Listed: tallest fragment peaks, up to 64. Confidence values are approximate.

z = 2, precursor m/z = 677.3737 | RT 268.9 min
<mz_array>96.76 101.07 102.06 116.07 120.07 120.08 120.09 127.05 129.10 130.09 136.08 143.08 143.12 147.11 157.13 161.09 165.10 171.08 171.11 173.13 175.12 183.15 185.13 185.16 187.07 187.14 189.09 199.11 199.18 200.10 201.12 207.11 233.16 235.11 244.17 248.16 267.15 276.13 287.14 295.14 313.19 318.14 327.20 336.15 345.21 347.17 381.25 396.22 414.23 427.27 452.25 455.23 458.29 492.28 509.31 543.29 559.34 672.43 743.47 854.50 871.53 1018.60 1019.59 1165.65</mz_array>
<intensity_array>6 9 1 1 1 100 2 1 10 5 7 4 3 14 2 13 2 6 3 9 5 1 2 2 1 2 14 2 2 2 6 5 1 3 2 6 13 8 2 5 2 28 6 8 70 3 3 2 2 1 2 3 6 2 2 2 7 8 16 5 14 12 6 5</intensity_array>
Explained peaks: 147.11 is y1, 248.16 is y2, 345.21 is y3, 458.29 is y4, 559.34 is y5, 672.43 is y6, 743.47 is y7, 871.53 is y8, 1018.60 is y9, 1165.65 is y10, 189.09 is b2, 336.15 is b3, 129.10 is y1-H2O, 130.09 is y1-NH3, 327.20 is y3-H2O, 854.50 is y8-NH3, 427.27 is y8-H2O++, 171.08 is b2-H2O, 318.14 is b3-H2O, 161.09 is a2, 157.13 is int(AL-CO), 171.11 is int(PT-CO), 185.13 is int(AL), 199.11 is int(PT), 200.10 is int(QA), 207.11 is int(SF-CO), 235.11 is int(SF), 267.15 is int(FF-CO), 276.13 is int(FQ), 295.14 is int(FF), 313.19 is int(QAL), 347.17 is int(FQA), 101.07 is Imm-Q, 120.08 is Imm-F
Candidate sequences:
#1 TSFFQALTIPTK [high]
Modified residues: none
Calculated monoisotopic mass: 1352.7340 Da
Mass error: -0.9 ppm
Explained intensity: 83%
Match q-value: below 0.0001
Measured neutral mass: 1352.733 Da
Order not fixed by the main ion series: T1-S2

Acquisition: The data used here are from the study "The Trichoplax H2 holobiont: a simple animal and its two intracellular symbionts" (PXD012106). Organism: Trichoplax sp. H2. Recorded for this sample: material: whole animals. The digest was prepared with trypsin. Instrument: Q Exactive; fragmentation: HCD.